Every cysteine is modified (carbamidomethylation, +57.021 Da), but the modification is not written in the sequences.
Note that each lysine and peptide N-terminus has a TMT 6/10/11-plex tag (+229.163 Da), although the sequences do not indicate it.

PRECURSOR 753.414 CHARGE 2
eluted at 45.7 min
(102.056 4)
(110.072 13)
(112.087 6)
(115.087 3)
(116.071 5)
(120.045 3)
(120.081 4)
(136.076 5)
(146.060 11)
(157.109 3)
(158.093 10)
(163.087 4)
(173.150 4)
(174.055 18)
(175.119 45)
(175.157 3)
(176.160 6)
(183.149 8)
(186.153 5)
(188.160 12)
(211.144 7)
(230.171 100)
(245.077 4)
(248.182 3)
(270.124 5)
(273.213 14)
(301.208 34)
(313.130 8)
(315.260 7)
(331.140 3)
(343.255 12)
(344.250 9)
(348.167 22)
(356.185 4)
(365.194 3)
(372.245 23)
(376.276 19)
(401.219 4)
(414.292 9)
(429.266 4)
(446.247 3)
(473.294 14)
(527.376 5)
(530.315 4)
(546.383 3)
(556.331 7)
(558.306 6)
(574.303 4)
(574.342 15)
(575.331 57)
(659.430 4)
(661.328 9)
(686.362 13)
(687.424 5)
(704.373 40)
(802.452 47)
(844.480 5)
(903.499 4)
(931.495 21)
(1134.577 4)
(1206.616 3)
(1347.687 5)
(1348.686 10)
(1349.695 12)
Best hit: AATTLDEPIW(+3.99)R 0.90
Monoisotopic mass: 1504.8088 Da; Matched intensity: 69%; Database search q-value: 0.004; Protein match: Synaptopodin 2-like protein (Synpo2l, Q8BWB1); Position in protein: 910-920; Taxon: Mus musculus
Ion assignments:
cleaved tag: 230.171
y4: 575.331
b6: 802.452
y1: 175.119
y5: 704.373
b1: 301.208
b2: 372.245
y2-NH3: 348.167
b7: 931.495
b4: 574.342
b3: 473.294
a1: 273.213
y5-H2O: 686.362
y1-NH3: 158.093
a2: 344.250
internal PI-CO: 183.149
internal PI: 211.144
b4-H2O: 556.331
y4-NH3: 558.306
immonium R-NH3: 112.087
b5: 687.424
internal PIW(+3.99): 401.219
a7: 903.499
y9: 1134.577
a5: 659.430
immonium E: 102.056
internal DE: 245.077
y1-H2O: 157.109
y2: 365.194

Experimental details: Sample: Mus musculus. Proteolysis was carried out with trypsin. Run on Q Exactive, fragmented with HCD.